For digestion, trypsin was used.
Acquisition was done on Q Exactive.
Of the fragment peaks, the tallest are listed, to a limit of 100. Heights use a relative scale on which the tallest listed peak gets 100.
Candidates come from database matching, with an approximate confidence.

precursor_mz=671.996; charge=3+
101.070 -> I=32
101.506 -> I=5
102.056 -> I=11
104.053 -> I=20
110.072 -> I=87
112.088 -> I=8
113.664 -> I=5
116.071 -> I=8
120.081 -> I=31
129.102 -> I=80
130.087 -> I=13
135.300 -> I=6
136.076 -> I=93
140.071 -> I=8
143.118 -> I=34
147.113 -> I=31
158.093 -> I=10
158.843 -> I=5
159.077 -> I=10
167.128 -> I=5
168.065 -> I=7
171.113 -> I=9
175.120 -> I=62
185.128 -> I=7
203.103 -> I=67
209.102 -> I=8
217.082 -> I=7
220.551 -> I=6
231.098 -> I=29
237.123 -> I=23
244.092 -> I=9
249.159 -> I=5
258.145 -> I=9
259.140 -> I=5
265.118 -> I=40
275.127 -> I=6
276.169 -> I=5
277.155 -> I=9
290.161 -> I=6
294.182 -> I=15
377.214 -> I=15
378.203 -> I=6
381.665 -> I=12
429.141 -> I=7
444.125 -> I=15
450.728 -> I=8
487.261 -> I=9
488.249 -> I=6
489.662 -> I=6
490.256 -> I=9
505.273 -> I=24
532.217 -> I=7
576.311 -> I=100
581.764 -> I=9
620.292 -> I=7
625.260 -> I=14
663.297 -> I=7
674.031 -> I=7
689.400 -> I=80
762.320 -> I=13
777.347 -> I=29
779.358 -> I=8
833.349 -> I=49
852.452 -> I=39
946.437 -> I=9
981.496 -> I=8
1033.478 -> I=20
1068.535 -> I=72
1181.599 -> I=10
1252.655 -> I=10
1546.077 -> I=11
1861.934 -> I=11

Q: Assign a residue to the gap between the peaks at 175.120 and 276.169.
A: The spacing comes out at 101.049. That corresponds to threonine (T), residue mass 101.048.

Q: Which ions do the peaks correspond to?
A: 175.120 y1+ +R, 276.169 y2+ +T, 377.214 y3+ +T, 505.273 y4+ +Q, 576.311 y5+ +A, 689.400 y6+ +L, 852.452 y7+ +Y, 981.496 y8+ +E, 1068.535 y9+ +S, 1181.599 y10+ +I, 1252.655 y11+ +A, 231.098 b2+ +TE, 625.260 b5+ +EQH, 762.320 b6+ +H, 381.665 b6++, 833.349 b7+ +A, 946.437 b8+ +I, 1033.478 b9+ +S, 581.764 b10++ +E, 663.297 b11++ +Y, 158.093 y1-NH3+, 259.140 y2-NH3+, 487.261 y4-H2O+, 488.249 y4-NH3+, 203.103 a2+, 185.128 int(AI), 209.102 int(HA), 217.082 int(SE), 249.159 int(YL-CO), 275.127 int(HH), 277.155 int(YL), 101.070 Imm-Q, 102.056 Imm-E, 110.072 Imm-H, 112.088 Imm-R-NH3, 136.076 Imm-Y

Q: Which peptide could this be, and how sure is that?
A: TEEQHHAISEYLAQTTR
Conf.: 99%

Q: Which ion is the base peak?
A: m/z 576.311, ion y5+, the last 5 residues (AQTTR), charge 1+.

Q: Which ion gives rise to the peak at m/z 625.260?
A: m/z 625.260 = b5+; the first 5 residues (TEEQH), charge 1+.